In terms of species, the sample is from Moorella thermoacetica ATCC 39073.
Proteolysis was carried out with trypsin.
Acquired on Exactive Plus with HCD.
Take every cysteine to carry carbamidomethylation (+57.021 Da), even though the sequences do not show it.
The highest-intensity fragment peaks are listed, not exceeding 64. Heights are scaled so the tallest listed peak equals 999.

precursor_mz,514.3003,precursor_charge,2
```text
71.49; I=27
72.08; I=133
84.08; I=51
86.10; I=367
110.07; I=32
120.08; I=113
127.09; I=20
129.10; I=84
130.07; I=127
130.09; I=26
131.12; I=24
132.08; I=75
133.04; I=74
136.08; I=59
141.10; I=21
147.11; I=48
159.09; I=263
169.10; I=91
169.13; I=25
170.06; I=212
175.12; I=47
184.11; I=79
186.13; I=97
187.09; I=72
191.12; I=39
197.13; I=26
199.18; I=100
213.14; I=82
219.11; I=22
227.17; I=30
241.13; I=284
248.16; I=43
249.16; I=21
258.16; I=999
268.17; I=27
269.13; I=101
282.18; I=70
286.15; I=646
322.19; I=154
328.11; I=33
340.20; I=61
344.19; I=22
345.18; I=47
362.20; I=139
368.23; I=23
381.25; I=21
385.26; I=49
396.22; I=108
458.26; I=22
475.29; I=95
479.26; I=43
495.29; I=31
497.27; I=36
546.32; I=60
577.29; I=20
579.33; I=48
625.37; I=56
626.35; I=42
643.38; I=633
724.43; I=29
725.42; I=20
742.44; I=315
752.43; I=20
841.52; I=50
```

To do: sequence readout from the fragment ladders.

Since the precursor at m/z 514.3003 has charge 2+, its neutral mass is 1026.586 Da.

y series, read from the C-terminus, starting from water plus a proton (19.018):
y1 147.11: +128.09 = K
y2 248.16: +101.05 = T
y3 362.20: +114.04 = N
y4 475.29: +113.09 = L/I
y5 546.32: +71.03 = A
y6 643.38: +97.06 = P
y7 742.44: +99.06 = V
y8 841.52: +99.08 = V
Mass difference, last y ion to MH+: 186.07 = W

The matched peptide reads WVVPALNTK and has a calculated mass of 1026.586 Da. The steps do not tell L from I, so the letters chosen there are not shown by the ladders.

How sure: confident, 99%
Assignments:
- 147.11: y1 +K
- 248.16: y2 +T
- 362.20: y3 +N
- 475.29: y4 +L
- 546.32: y5 +A
- 643.38: y6 +P
- 322.19: y6^2+
- 742.44: y7 +V
- 841.52: y8 +V
- 286.15: b2 +WV
- 129.10: y1-H2O
- 130.09: y1-NH3
- 344.19: y3-H2O
- 345.18: y3-NH3
- 458.26: y4-NH3
- 625.37: y6-H2O
- 626.35: y6-NH3
- 724.43: y7-H2O
- 725.42: y7-NH3
- 258.16: a2
- 141.10: internal PA-CO
- 169.10: internal PA
- 169.13: internal VP-CO
- 197.13: internal VP
- 268.17: internal VPA
- 282.18: internal PAL
- 381.25: internal VPAL
- 396.22: internal PALN
- 497.27: internal PALNT
- 72.08: immonium V
- 84.08: immonium K-NH3
- 86.10: immonium L/I
- 159.09: immonium W